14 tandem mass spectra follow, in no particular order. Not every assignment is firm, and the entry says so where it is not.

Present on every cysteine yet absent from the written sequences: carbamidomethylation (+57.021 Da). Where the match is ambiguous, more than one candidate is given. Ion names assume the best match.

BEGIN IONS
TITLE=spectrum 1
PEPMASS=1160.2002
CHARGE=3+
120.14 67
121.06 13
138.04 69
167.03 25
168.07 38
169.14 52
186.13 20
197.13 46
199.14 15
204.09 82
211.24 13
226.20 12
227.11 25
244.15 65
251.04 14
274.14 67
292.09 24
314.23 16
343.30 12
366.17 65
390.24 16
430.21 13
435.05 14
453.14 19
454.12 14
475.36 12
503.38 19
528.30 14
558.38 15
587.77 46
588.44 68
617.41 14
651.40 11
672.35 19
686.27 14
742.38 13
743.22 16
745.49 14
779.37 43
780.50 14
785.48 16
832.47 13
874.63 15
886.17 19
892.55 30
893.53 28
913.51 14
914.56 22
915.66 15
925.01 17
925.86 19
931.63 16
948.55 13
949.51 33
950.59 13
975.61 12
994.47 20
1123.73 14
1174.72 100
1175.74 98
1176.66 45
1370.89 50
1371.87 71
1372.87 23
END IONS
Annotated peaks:
* 1174.72 = y10+
* 120.14 = immonium F
* 244.15 = y2+
* 1370.89 = y12+
* 779.37 = b8+
* 949.51 = b18-H3PO4++
* 892.55 = b9+
* 453.14 = b4+
* 672.35 = y6+
* 925.01 = b17++
* 931.63 = y8-NH3+
* 785.48 = y7+
* 558.38 = y5+
* 874.63 = b16++ or b9-H2O+
* 251.04 = b2+
* 686.27 = y12++
* 780.50 = b8+ M+1
* 430.21 = y4+
* 948.55 = y8+
* 343.30 = y3+
* 975.61 = b10-H2O+
* 226.20 = y2-H2O+
* 651.40 = b6+
Peptide: YSSDPTGALTEDS[Phospho]IDDTFLPVPEYINQSVPK (confidence 55%) or YSSDPTGALTEDSIDDT[Phospho]FLPVPEYINQSVPK (confidence 25%) or YSSDPTGALT[Phospho]EDSIDDTFLPVPEYINQSVPK (confidence 20%)
These differ only in where the modification sits.
From protein: Epidermal growth factor receptor (EGFR, P00533)

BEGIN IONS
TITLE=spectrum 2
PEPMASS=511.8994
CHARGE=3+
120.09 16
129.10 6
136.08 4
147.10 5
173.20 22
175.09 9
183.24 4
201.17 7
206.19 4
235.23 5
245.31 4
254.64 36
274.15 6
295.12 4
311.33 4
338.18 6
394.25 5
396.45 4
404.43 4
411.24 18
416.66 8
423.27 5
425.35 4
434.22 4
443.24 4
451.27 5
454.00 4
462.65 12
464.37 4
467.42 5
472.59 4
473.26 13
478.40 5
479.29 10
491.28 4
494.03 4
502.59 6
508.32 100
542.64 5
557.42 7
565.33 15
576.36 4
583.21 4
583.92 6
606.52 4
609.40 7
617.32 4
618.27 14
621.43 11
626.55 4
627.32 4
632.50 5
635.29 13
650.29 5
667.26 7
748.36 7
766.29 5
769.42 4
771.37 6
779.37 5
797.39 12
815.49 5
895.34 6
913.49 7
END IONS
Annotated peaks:
* 508.32 = y4+
* 254.64 = y4++
* 411.24 = y3+
* 120.09 = immonium F
* 621.43 = y5+
* 479.29 = p-H3PO4+++
* 175.09 = y1+
* 895.34 = b8-H2O+
* 274.15 = y2+
* 766.29 = b7+
* 491.28 = y4-NH3+
Peptide: STS[Phospho]HGDTFLPHVR (confidence 40%) or S[Phospho]TSHGDTFLPHVR (confidence 30%) or ST[Phospho]SHGDTFLPHVR (confidence 20%) or STSHGDT[Phospho]FLPHVR (confidence 10%)
These differ only in where the modification sits.
From protein: FERM domain-containing protein 5 (FRMD5, Q7Z6J6)

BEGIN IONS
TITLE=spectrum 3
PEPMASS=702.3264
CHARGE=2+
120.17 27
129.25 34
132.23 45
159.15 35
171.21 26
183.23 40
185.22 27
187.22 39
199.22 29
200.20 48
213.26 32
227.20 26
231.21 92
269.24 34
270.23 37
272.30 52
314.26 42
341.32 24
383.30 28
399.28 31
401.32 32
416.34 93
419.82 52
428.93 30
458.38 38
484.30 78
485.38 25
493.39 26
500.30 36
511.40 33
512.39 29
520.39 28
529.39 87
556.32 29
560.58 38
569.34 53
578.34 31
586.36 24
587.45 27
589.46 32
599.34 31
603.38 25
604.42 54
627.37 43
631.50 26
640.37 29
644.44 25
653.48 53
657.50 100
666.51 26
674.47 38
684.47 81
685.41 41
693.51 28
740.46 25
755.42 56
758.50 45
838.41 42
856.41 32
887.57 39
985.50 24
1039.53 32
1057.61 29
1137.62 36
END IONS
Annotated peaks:
* 657.50 = b6-H3PO4+
* 416.34 = b4-H3PO4+
* 231.21 = y2+
* 529.39 = b5-H3PO4+
* 755.42 = b6+
* 653.48 = p-H3PO4++
* 200.20 = b2+
* 758.50 = b7-H3PO4+
* 132.23 = y1+
* 627.37 = b5+
* 838.41 = b7-H2O+
* 887.57 = b8-H3PO4+
* 269.24 = b3-H3PO4+
* 213.26 = y2-H2O+
* 856.41 = b7+
* 693.51 = p-H2O++
* 120.17 = immonium F
* 631.50 = y6-H2O+
* 985.50 = b8+
Peptide: AQS[Phospho]FLQTETSVI (confidence 98%)
Bond coverage: 7 of 11
From protein: Vasoactive intestinal polypeptide receptor 2 (VIPR2, P41587)

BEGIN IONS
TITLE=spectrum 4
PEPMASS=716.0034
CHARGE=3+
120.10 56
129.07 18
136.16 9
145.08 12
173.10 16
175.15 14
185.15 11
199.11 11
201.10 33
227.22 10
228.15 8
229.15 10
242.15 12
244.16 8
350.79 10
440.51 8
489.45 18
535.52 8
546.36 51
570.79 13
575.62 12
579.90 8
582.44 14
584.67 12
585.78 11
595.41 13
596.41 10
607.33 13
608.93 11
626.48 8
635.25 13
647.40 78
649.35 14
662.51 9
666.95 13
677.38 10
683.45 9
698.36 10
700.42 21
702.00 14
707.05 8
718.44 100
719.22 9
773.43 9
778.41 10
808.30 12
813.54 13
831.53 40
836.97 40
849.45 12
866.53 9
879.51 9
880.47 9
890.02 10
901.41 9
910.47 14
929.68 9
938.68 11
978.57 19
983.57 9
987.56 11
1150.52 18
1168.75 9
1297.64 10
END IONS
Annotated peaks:
* 718.44 = y7+
* 647.40 = y6+
* 120.10 = immonium F
* 546.36 = y5+
* 831.53 = y8+
* 700.42 = y7-H2O+ or y13-H3PO4++
* 978.57 = y9+
* 489.45 = y4+
* 1150.52 = b10-H2O+
* 173.10 = b2+
* 649.35 = b6+
* 175.15 = y1+
* 813.54 = y8-H2O+
* 584.67 = b10++
* 145.08 = a2+ or y2++
* 242.15 = b3-H2O+
* 987.56 = y17++
* 938.68 = y17-H3PO4++
* 879.51 = y15++
* 683.45 = p-H3PO4+++
Peptide: ATSEIFHS[Phospho]QSFLATGSNLR (confidence 65%) or ATS[Phospho]EIFHSQSFLATGSNLR (confidence 20%) or ATSEIFHSQS[Phospho]FLATGSNLR (confidence 10%)
These differ only in where the modification sits.
From protein: Septin-10 (SEPTIN10, Q9P0V9)

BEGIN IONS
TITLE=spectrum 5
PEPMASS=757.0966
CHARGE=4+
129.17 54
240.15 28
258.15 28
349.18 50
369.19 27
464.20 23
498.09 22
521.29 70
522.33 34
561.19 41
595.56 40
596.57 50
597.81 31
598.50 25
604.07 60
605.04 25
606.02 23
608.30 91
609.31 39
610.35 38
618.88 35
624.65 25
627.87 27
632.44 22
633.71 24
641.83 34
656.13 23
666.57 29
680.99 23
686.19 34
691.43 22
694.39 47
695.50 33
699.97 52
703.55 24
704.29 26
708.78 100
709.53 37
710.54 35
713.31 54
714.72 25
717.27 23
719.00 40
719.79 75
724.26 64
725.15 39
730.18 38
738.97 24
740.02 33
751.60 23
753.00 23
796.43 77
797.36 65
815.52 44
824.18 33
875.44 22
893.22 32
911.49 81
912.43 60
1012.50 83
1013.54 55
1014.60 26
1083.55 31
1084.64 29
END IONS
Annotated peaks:
* 608.30 = y6+
* 1012.50 = y10+
* 911.49 = y9+
* 796.43 = y8+
* 521.29 = y5+
* 912.43 = y9+ M+1
* 1013.54 = y10+ M+1
* 349.18 = y3+
* 609.31 = y6+ M+1
* 824.18 = b16-H3PO4++
* 1083.55 = y11+
* 258.15 = b2+
* 240.15 = b2-H2O+
* 369.19 = b3-NH3+
* 738.97 = b14++
* 703.55 = b13++
* 464.20 = y4+
* 753.00 = p-H2O++++
* 691.43 = y7-H2O+
Peptide: QEKPAEKPAETPVATS[Phospho]PTATDSTSGDSSR (confidence 55%) or QEKPAEKPAET[Phospho]PVATSPTATDSTSGDSSR (confidence 20%) or QEKPAEKPAETPVATSPT[Phospho]ATDSTSGDSSR (confidence 10%) or QEKPAEKPAETPVAT[Phospho]SPTATDSTSGDSSR (confidence 10%)
These differ only in where the modification sits.
From protein: UV excision repair protein RAD23 homolog B (RAD23B, P54727)

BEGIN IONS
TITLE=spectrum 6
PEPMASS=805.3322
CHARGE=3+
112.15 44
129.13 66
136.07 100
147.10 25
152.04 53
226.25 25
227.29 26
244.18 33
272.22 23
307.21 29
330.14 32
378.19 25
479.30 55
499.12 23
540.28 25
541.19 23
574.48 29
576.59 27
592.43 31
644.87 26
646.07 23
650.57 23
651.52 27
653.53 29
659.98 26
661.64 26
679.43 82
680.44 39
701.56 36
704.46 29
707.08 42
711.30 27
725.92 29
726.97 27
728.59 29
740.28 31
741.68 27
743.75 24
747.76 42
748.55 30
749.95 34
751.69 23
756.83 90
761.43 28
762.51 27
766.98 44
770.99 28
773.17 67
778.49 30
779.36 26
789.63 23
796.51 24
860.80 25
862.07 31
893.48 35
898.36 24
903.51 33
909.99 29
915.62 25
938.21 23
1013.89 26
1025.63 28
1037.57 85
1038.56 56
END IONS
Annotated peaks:
* 136.07 = immonium Y
* 1037.57 = y10+
* 679.43 = y6+
* 773.17 = p-H3PO4+++
* 129.13 = y1-H2O+
* 1038.56 = y10+ M+1
* 479.30 = y4+
* 680.44 = y6+ M+1
* 893.48 = y8+
* 592.43 = y5+
* 778.49 = y7+
* 307.21 = y2+
* 653.53 = y13-H3PO4++
* 704.46 = b8-H2O+
* 761.43 = b16++ or y7-NH3+
* 1025.63 = y20++
* 576.59 = b13-H3PO4++
* 147.10 = y1+
* 378.19 = y3+
Peptide: GGSYSQAASSDS[Phospho]AQGSDVSLTACK (confidence 35%) or GGSYSQAAS[Phospho]SDSAQGSDVSLTACK (confidence 15%) or GGSYSQAASS[Phospho]DSAQGSDVSLTACK (confidence 15%) or GGSYS[Phospho]QAASSDSAQGSDVSLTACK (confidence 15%)
These differ only in where the modification sits.

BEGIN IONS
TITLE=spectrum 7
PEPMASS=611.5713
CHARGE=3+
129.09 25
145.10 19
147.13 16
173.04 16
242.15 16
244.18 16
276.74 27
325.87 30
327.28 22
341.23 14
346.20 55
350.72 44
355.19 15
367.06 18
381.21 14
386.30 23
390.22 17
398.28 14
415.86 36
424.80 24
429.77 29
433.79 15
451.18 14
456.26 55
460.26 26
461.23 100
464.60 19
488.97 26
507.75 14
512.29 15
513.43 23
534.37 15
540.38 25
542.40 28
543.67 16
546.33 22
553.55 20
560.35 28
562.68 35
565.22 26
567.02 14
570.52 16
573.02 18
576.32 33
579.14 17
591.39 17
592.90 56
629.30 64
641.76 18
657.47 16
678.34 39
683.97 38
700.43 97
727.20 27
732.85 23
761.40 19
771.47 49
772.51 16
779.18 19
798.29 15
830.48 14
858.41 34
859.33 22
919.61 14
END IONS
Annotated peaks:
* 461.23 = y4+
* 700.43 = y7-H3PO4+
* 629.30 = y6-H3PO4+
* 346.20 = y3+
* 350.72 = y7-H3PO4++
* 678.34 = b6-H3PO4+
* 560.35 = y5+
* 727.20 = y6+
* 565.22 = b5-H3PO4+
* 327.28 = b3-H3PO4+
* 390.22 = b7-H3PO4++
* 579.14 = p-H3PO4+++
* 433.79 = b8-H3PO4++
* 798.29 = y7+
* 398.28 = b4-H3PO4+
Peptide: S[Phospho]RTAS[Phospho]LTSAAS[Phospho]VDGNR (confidence 50%) or SRT[Phospho]AS[Phospho]LTSAAS[Phospho]VDGNR (confidence 45%)
These differ only in where the modification sits.
From protein: Protein NDRG2 (NDRG2, Q9UN36)

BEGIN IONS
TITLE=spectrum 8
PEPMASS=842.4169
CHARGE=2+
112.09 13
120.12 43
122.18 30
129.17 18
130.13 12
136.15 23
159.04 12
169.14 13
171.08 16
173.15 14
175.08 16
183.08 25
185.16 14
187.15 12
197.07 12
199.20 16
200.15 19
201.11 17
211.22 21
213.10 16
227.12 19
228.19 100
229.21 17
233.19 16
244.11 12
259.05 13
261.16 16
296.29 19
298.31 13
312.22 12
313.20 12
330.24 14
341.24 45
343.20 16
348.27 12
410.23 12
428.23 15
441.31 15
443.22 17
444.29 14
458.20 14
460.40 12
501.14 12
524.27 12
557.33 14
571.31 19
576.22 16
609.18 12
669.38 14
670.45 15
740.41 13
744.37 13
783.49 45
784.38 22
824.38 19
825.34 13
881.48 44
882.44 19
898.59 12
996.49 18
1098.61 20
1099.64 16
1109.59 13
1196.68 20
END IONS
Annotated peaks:
* 228.19 = b2+
* 783.49 = y7-H3PO4+
* 341.24 = b3+
* 881.48 = y7+
* 120.12 = immonium F
* 784.38 = y6+
* 211.22 = b2-NH3+
* 1196.68 = y10+
* 1098.61 = y10-H3PO4+
* 882.44 = y7+ M+1
* 571.31 = y5-H3PO4+
* 200.15 = a2+
* 996.49 = y8+
* 129.17 = y1-H2O+
* 1099.64 = y10-H3PO4+ M+1
* 343.20 = y3-H3PO4+
* 441.31 = y3+
* 670.45 = b6-H2O+
* 557.33 = b5-H2O+
* 669.38 = y5+
* 1109.59 = y9+
* 898.59 = y8-H3PO4+
* 313.20 = a3+
* 460.40 = a4+
Peptide: LNLFSLDPDIDT[Phospho]LK (confidence 99%)
Bond coverage: 9 of 13
From protein: Dedicator of cytokinesis protein 10 (DOCK10, Q96BY6)

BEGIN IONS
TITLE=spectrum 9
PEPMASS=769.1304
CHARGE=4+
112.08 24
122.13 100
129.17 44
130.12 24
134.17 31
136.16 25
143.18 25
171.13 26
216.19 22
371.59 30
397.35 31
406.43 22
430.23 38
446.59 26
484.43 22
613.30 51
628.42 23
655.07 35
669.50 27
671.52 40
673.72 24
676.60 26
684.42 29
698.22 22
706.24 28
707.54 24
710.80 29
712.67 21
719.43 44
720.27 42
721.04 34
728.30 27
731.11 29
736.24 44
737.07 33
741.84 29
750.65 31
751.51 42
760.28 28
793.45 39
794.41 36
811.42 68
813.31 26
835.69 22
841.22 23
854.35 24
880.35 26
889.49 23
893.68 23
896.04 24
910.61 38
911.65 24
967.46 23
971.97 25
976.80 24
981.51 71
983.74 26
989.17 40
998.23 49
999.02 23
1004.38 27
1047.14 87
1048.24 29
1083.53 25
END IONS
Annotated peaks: nothing assigned
Peptide: no confident match

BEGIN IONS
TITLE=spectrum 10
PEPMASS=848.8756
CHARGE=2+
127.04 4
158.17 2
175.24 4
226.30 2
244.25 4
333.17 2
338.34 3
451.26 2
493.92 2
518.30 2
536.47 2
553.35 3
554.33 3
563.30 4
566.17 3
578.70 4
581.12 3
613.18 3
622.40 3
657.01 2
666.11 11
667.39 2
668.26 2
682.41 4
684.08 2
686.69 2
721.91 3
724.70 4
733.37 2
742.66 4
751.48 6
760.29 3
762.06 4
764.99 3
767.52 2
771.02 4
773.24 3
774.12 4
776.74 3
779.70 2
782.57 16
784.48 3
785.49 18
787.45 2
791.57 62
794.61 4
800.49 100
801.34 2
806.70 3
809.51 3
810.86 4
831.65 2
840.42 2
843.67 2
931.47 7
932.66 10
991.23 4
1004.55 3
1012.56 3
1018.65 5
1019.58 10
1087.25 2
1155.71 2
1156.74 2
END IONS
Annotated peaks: nothing assigned
Peptide: not identified

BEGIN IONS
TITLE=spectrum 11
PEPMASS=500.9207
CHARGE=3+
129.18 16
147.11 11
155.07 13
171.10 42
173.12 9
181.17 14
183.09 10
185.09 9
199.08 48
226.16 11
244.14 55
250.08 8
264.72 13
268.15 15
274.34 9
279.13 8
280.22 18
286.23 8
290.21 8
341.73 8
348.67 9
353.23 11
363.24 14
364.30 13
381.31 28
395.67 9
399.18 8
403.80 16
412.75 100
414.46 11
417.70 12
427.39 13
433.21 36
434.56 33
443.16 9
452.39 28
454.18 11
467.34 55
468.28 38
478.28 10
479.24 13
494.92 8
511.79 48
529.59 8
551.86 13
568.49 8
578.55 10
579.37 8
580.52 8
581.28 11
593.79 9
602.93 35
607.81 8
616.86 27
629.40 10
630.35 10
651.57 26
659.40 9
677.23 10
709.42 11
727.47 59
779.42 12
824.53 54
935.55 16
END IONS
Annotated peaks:
* 412.75 = y7++
* 727.47 = y6+
* 244.14 = y2+
* 467.34 = y12+++
* 824.53 = y7+
* 511.79 = y9++
* 199.08 = b2+
* 171.10 = a2+
* 602.93 = y11-H3PO4++
* 381.31 = b4-H3PO4+
* 651.57 = y12-H3PO4++ or y11++
* 129.18 = y1-H2O+
* 268.15 = b3-H3PO4+
* 181.17 = b2-H2O+
* 427.39 = b8-H2O++
* 479.24 = b4+
* 147.11 = y1+
* 226.16 = y2-H2O+
* 677.23 = b6+
* 568.49 = y10++
* 290.21 = b6-H3PO4++
* 341.73 = y9+++
* 529.59 = y4+
Peptide: TPS[Phospho]LPTPPTREPK (confidence 50%) or TPSLPT[Phospho]PPTREPK (confidence 45%)
These differ only in where the modification sits.
From protein: Microtubule-associated protein tau (MAPT, P10636)

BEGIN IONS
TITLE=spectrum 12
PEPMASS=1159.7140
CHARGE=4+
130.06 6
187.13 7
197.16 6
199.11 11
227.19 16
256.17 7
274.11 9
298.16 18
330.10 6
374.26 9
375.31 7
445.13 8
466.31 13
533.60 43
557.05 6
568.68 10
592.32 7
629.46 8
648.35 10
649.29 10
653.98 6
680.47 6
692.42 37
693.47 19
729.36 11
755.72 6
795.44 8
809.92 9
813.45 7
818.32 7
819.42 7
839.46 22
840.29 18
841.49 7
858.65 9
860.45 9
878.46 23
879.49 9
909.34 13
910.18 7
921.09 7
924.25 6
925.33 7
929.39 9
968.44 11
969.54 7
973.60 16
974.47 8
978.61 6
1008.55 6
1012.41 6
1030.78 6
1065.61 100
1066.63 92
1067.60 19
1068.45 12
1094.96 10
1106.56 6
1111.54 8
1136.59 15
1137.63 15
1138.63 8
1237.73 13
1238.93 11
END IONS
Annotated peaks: nothing assigned
Peptide: unassigned

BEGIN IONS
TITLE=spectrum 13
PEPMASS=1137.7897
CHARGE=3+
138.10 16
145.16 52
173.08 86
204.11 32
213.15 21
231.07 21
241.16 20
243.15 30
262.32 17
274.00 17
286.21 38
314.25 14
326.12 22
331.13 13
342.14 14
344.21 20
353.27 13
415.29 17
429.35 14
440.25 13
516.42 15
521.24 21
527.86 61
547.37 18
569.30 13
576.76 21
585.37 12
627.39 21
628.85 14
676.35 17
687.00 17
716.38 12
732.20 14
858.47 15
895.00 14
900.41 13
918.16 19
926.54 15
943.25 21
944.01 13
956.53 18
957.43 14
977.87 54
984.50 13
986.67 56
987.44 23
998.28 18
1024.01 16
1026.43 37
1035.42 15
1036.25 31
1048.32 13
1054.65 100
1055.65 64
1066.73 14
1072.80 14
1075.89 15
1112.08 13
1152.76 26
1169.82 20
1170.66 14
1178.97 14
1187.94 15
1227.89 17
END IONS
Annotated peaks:
* 1054.65 = y9-H3PO4+
* 173.08 = b2+
* 986.67 = y18-H3PO4++ or y17++
* 145.16 = a2+
* 286.21 = b3+
* 1152.76 = y9+
* 627.39 = b6-H2O+
* 1169.82 = y10-H3PO4+
* 547.37 = y4+
* 956.53 = y7+
* 415.29 = b4+
* 676.35 = y5+
* 262.32 = y2+
* 1024.01 = b20-H3PO4++
* 858.47 = y7-H3PO4+
* 1187.94 = y22-H3PO4++
* 516.42 = b5+
* 1170.66 = y10-H3PO4+ M+1
* 1178.97 = b22++ or y21++
* 900.41 = b17++
Peptide: TALETES[Phospho]QDSAEPSGSEEESDPVS[Phospho]LEREDK (confidence 45%) or TALET[Phospho]ESQDSAEPSGSEEESDPVS[Phospho]LEREDK (confidence 20%) or TALETESQDS[Phospho]AEPSGSEEESDPVS[Phospho]LEREDK (confidence 15%) or TALETESQDSAEPS[Phospho]GSEEESDPVS[Phospho]LEREDK (confidence 10%)
These differ only in where the modification sits.
From protein: Nestin (NES, P48681)

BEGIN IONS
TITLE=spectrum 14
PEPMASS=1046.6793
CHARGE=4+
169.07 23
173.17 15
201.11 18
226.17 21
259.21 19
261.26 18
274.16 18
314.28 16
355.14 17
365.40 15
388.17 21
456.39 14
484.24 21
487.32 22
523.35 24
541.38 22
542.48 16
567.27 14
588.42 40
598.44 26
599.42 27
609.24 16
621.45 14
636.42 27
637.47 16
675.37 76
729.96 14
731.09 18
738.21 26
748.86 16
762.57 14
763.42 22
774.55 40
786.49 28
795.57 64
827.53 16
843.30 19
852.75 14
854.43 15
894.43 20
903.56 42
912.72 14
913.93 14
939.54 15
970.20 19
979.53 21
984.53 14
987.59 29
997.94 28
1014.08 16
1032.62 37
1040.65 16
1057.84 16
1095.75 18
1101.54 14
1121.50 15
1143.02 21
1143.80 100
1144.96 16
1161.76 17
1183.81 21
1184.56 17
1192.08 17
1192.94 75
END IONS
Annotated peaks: nothing assigned
Peptide: no peptide assigned

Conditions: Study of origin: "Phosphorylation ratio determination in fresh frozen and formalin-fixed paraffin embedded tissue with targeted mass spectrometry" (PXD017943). The sample analysed here came from Homo sapiens. Recorded on Orbitrap Fusion Lumos. Fragment tolerance: 0.5 m/z.